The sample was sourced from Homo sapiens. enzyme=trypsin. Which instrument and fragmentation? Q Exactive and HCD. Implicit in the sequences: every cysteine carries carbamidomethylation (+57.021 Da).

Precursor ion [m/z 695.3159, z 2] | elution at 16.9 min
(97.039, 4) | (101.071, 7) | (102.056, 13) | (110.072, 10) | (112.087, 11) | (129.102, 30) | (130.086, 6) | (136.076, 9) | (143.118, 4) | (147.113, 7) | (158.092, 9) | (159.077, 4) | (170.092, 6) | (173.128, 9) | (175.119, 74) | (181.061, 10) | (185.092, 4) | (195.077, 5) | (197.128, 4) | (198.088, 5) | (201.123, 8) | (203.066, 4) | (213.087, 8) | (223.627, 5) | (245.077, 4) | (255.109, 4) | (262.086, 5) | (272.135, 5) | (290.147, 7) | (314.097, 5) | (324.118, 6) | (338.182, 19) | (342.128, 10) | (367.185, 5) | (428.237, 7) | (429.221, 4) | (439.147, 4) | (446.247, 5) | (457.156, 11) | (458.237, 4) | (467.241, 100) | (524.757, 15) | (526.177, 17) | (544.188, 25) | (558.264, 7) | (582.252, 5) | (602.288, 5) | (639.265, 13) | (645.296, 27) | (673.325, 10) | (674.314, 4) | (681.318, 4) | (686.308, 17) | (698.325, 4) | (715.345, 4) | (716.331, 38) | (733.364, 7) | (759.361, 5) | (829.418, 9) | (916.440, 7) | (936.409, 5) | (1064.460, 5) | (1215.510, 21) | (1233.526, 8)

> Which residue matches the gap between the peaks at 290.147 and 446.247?
Delta = 156.100; match: arginine (R) (residue mass 156.101).

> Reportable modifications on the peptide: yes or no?
Affirmative: cyclisation to pyroglutamate on the N-terminus.

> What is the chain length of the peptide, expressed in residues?
Residue count: 12.

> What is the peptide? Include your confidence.
[Gln->pyro-Glu]-QTEDSLASERDR, almost certain

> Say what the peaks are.
- imm. Q, 101.071
- imm. E, 102.056
- imm. R-NH3, 112.087
- y1-NH3, 158.092
- AS internal, 159.077
- SL-CO internal, 173.128
- y1, 175.119
- a2, 185.092
- b2-H2O, 195.077
- SL internal, 201.123
- DS internal, 203.066
- b2, 213.087
- ED internal, 245.077
- y2-H2O, 272.135
- y2, 290.147
- b3-H2O, 324.118
- b3, 342.128
- y6++, 367.185
- y3-H2O, 428.237
- y3-NH3, 429.221
- b4-H2O, 439.147
- y3, 446.247
- b4, 457.156
- y8-H2O++, 458.237
- y8++, 467.241
- y9++, 524.757
- b5-H2O, 526.177
- b5, 544.188
- y4-NH3, 558.264
- b6-H2O, 639.265
- y5-NH3, 645.296
- precursor-H2O++, 686.308
- y6-H2O, 715.345
- y6-NH3, 716.331
- y6, 733.364
- y7-NH3, 829.418
- y8-NH3, 916.440
- b11, 1215.510

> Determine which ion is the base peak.
The peak at m/z 467.241 comes from y8++, that is, the last 8 residues (SLASERDR), charge 2+.

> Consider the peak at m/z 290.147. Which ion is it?
Assignment for m/z 290.147: y2, i.e. the last 2 residues (DR), charge 1+.

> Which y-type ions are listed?
y1, y2, y3, y6, y8 and y9.

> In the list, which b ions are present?
b2, b3, b4, b5 and b11.